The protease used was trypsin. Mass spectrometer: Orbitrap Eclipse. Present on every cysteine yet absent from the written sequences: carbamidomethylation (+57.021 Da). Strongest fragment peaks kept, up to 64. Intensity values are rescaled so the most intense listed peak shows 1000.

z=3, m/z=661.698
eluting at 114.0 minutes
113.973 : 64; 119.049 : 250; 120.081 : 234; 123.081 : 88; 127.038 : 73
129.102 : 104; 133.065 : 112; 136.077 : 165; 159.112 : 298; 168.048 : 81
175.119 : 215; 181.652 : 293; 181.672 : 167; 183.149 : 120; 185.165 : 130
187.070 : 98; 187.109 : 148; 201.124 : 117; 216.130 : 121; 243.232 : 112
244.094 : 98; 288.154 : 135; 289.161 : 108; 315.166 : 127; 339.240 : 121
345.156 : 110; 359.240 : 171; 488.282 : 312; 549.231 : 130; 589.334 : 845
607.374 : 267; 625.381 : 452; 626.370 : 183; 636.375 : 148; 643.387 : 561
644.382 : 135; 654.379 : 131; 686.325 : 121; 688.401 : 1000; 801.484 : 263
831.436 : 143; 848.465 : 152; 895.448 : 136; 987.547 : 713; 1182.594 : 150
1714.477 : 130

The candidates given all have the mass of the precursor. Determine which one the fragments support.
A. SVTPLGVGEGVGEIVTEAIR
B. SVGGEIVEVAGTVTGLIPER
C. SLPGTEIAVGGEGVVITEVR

A, namely SVTPLGVGEGVGEIVTEAIR. Per candidate, the matched b and y ions number 12 for A, 2 for B and 2 for C.

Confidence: almost certain, 99%
Ions assigned:
| m/z | ion |
|---|---|
| 688.401 | y(6) |
| 589.334 | y(5) |
| 987.547 | y(9) |
| 488.282 | y(4) |
| 159.112 | a(2) |
| 801.484 | y(7) |
| 175.119 | y(1) |
| 359.240 | y(3) |
| 848.465 | y(17)²⁺ |
| 1182.594 | b(13) |
| 636.375 | b(7)-H2O |
| 187.109 | b(2) |
| 288.154 | b(3) |
| 654.379 | b(7) |
| 201.124 | int VT |
| 187.070 | int GE |
| 244.094 | int GEG |